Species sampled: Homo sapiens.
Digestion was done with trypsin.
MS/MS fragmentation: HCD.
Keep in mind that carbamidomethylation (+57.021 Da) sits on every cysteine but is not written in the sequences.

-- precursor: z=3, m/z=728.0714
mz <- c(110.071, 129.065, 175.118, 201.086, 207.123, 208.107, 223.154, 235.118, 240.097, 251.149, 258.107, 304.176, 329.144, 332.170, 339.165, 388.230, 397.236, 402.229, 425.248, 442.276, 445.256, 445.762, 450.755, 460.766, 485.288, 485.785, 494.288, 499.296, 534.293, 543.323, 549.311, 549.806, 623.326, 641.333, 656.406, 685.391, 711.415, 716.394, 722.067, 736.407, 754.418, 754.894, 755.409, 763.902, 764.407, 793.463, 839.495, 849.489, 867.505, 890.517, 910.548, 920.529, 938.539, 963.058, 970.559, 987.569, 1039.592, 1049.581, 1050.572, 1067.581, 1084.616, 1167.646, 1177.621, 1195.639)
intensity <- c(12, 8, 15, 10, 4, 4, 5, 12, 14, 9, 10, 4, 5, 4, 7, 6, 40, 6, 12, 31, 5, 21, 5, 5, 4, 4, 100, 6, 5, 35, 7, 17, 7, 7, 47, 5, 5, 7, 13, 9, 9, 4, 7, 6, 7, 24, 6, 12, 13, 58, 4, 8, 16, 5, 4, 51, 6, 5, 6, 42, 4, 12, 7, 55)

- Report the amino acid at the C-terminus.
  Arginine, i.e. R.

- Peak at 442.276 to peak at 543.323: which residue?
  Between the peaks lies a gap of 101.047, matching threonine (T), for which the residue mass is 101.048.

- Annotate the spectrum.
  110.071: imm. H
175.118: y1
201.086: int. AE
207.123: int. PH-CO
223.154: int. HL-CO
235.118: int. PH
240.097: b2-H2O
251.149: int. HL
258.107: b2
329.144: int. AEQ
332.170: int. PPH
339.165: b3-H2O
388.230: y7-H2O^2
397.236: y7^2
425.248: y4-NH3
442.276: y4
445.256: int. PPHL
445.762: y8^2
460.766: b8-H2O^2
485.288: y9-H2O^2
494.288: y9^2
534.293: b9^2
543.323: y5
549.311: y10-H2O^2
549.806: y10-NH3^2
623.326: b5-H2O
641.333: b5
656.406: y6
722.067: precursor-H2O^3
736.407: b6-H2O
754.418: b6
754.894: b13-H2O^2
763.902: b13^2
764.407: b13^2+i
793.463: y7
849.489: y15^2
867.505: b7
890.517: y8
910.548: a8
920.529: b8-H2O
938.539: b8
963.058: y17^2
987.569: y9
1039.592: a9
1067.581: b9
1167.646: a10
1177.621: b10-H2O
1195.639: b10

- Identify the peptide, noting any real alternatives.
  EQVQRLIAEQPPHLTPGIR, 99%

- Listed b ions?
  b2, b5, b6, b7, b8, b9, b10 and b13.

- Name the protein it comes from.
  Phosphoserine phosphatase (PSPH, P78330), residues 74 to 92.

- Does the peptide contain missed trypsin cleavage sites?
  Count: 1. Location: after R5.